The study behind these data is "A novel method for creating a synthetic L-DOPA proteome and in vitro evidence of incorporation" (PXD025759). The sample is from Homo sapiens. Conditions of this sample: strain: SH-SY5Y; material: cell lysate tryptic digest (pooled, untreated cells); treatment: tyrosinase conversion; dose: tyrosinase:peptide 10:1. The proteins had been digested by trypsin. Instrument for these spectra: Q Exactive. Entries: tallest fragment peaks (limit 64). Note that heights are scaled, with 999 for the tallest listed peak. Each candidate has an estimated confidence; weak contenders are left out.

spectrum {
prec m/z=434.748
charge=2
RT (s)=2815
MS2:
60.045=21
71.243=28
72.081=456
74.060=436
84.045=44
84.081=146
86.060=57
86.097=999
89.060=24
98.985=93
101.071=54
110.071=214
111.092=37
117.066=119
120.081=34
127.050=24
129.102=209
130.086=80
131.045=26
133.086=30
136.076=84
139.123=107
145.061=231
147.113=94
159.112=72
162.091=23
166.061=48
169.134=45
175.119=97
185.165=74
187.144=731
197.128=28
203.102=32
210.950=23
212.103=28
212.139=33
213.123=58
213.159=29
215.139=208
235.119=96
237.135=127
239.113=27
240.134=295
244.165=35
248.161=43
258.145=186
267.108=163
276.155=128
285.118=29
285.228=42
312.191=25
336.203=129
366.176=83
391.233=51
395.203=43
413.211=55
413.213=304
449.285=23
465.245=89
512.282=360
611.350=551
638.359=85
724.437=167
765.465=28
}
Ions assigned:
86.097,immonium L/I
611.350,y5
72.081,immonium V
74.060,immonium T
512.282,y4
413.213,y3
240.134,b2-H2O
145.061,b1
110.071,immonium H
129.102,y1-H2O
258.145,b2
724.437,y6
267.108,internal HE
84.081,immonium K-NH3
336.203,internal VVH
276.155,y2
237.135,internal VH
117.066,a1
147.113,y1
465.245,internal VVHE
366.176,internal VHE
130.086,y1-NH3
185.165,internal LV-CO
84.045,immonium E-H2O
395.203,y3-H2O
213.159,internal LV
239.113,internal HE-CO
449.285,internal LVVH
What it could be:
#1 [Carbamyl]-TLVVHEK | probable, 85%
Formula: C38H65N11O12
Calculated monoisotopic mass: 867.4814 Da
Matched intensity: 70%
Cleavages seen: 6 of 6
From protein: Superoxide dismutase [Cu-Zn] (SOD1, P00441)
Protein positions: 117-123
Organism: Homo sapiens
Measured neutral mass: 867.481 Da